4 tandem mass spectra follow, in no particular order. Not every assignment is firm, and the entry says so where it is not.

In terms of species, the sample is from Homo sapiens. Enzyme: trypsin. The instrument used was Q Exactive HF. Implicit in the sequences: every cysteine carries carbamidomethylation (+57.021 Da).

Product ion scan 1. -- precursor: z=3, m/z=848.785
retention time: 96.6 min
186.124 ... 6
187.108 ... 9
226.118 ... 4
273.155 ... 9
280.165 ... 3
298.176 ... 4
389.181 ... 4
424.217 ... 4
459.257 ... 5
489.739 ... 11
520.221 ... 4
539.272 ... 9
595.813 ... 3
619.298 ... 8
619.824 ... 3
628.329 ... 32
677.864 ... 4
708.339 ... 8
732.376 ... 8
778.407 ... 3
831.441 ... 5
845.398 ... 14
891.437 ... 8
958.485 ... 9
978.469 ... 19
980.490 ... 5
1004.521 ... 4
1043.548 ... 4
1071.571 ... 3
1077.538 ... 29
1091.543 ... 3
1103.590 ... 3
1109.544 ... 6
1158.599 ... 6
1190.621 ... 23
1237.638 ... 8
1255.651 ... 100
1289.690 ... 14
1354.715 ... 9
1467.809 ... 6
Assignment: GKVLHEEHVELLM[Oxidation]EEFAFLKK selected as M+2 (50%)
Assigned peaks: 186.124 is b2; 1004.521 is y16^2+; 1158.599 is b10

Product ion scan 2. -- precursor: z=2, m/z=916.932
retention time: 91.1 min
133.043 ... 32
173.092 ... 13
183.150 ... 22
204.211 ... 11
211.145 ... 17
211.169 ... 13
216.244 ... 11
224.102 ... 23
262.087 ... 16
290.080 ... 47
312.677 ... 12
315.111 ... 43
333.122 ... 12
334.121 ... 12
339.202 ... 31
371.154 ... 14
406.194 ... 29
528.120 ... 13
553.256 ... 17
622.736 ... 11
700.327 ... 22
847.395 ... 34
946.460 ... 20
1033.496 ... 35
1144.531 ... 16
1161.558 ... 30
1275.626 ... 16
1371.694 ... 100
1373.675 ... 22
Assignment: ATCEPIQSVFFFSGDK (99%)
Elemental formula: C83H121N19O26S | Matched intensity: 77% | Bonds covered: 10 of 15 | From protein: Vitronectin (VTN, P04004) | Taxon: Homo sapiens | Specificity: one end was not made by the enzyme | Residues the ladder does not order: A1-T2, P5-I6, S13-K16
Assigned peaks: 133.043 is imm. C(cam); 173.092 is b2; 183.150 is int PI-28; 211.145 is int PI; 262.087 is int TC; 290.080 is int CE; 315.111 is b3-18; 333.122 is b3; 339.202 is int PIQ; 406.194 is y4; 553.256 is y5; 700.327 is y6; 847.395 is y7; 946.460 is y8; 1033.496 is y9; 1144.531 is y10-17; 1161.558 is y10; 1371.694 is y12

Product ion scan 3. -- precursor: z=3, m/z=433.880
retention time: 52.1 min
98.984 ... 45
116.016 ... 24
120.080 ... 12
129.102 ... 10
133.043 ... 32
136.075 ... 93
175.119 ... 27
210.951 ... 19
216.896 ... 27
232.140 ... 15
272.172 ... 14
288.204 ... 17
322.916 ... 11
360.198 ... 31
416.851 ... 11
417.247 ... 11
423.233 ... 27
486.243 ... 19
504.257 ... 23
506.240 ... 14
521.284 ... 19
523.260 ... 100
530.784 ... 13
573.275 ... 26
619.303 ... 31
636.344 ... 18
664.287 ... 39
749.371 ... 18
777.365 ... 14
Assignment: [Delta:H(2)C(2)]-RYGTCIYQGR (85%)
Matched intensity: 58% | Bonds covered: 6 of 9 | Residues the ladder does not order: R1-T4
Assigned peaks: 133.043 is imm. C(cam); 136.075 is imm. Y; 175.119 is y1; 232.140 is y2; 360.198 is y3; 486.243 is b4-18; 504.257 is b4; 506.240 is y4-17; 523.260 is y4; 636.344 is y5; 664.287 is b5; 749.371 is a6; 777.365 is b6

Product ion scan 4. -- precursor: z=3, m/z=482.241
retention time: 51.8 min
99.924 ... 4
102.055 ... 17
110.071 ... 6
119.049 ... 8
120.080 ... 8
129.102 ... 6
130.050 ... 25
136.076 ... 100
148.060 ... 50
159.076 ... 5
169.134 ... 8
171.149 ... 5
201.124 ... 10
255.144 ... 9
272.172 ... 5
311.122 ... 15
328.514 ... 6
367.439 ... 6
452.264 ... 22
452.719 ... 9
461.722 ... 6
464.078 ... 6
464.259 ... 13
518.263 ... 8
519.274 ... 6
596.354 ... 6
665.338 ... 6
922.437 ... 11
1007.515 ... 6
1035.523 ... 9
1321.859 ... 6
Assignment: EGAIHREELVYE (75%)
Assigned peaks: 102.055 is a1; 110.071 is imm. H; 130.050 is y1-18; 136.076 is imm. Y; 148.060 is y1; 159.076 is a2; 311.122 is y2; 452.719 is b8-18^2+; 461.722 is b8^2+; 518.263 is b9^2+; 922.437 is b8; 1035.523 is b9